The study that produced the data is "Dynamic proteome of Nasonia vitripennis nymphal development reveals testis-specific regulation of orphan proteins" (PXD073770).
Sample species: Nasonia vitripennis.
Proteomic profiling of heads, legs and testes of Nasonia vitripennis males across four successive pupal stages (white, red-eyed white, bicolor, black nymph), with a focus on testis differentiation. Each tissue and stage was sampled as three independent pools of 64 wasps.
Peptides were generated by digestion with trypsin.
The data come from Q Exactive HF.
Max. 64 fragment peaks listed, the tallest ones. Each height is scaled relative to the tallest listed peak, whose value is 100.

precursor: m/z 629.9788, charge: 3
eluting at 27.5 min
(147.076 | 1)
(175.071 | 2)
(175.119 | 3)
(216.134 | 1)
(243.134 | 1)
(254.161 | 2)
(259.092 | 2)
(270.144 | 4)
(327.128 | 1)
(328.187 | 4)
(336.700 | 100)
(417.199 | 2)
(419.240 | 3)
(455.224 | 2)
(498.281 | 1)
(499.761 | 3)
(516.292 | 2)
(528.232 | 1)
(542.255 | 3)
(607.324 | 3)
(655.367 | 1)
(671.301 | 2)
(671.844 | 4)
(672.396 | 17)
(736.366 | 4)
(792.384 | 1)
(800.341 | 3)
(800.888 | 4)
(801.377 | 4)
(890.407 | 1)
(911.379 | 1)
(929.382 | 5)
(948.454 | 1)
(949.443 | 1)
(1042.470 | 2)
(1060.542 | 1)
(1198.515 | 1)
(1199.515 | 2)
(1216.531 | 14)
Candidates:
1. SSIEEESKPNDPRPFR (prob. 99%)
Modifications: none
Formula: C80H126N24O29
Calculated mass: 1886.9123 Da
Explained intensity: 88%
Bond coverage: 9 of 15
Order not fixed by the main ion series: S7-K8, P9-D11, P12-R13, P14-F15
Annotation: {"336.700": "y5²⁺", "672.396": "y5", "1216.531": "b11", "270.144": "b3-H2O", "800.888": "y13²⁺", "328.187": "y5-NH3²⁺", "736.366": "y12²⁺", "671.844": "y11²⁺", "607.324": "y10²⁺", "419.240": "y3", "499.761": "y8²⁺", "542.255": "b10-H2O²⁺", "175.119": "y1", "1199.515": "b11-H2O M+1", "455.224": "int. KPND", "175.071": "b2", "259.092": "int. EE", "417.199": "b4", "254.161": "int. PR", "216.134": "int. SK", "1198.515": "b11-H2O", "655.367": "y5-NH3", "243.134": "int. IE", "528.232": "b5-H2O", "890.407": "b8", "147.076": "a2", "498.281": "int. PRPF", "327.128": "int. PND"}